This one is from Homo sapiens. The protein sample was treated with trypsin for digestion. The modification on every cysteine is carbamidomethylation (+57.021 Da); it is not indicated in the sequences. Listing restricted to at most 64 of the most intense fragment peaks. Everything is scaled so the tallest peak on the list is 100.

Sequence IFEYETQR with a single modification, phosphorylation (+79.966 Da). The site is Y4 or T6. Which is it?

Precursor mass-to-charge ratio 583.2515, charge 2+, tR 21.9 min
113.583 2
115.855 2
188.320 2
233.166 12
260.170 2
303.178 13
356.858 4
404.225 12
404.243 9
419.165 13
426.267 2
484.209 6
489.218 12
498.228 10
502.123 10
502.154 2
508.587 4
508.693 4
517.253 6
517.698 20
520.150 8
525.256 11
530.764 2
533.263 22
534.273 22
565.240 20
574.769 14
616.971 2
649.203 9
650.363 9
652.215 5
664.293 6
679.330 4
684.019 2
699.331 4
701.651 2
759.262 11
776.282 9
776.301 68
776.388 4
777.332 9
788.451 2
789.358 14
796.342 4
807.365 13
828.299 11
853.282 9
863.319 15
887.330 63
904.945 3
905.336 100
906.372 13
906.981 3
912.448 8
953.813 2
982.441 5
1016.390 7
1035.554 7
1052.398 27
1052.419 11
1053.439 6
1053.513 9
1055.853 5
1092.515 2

Localized to Y4: IFEY(ph)ETQR. The signal assigned to y3 at 404.225 and y4 at 533.263 is compatible with Y4 and not with T6.

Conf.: 0.99
Interpreted peaks: y6 905.34; y5 776.30; y6-H2O 887.33; y4 533.26; y7-H2O++ 517.70; b6 863.32; y2 303.18; a2 233.17; y3 404.23; y5-NH3 759.26; y7 1052.42; int(EY(ph)E) 502.12; int(FEY(ph)) 520.15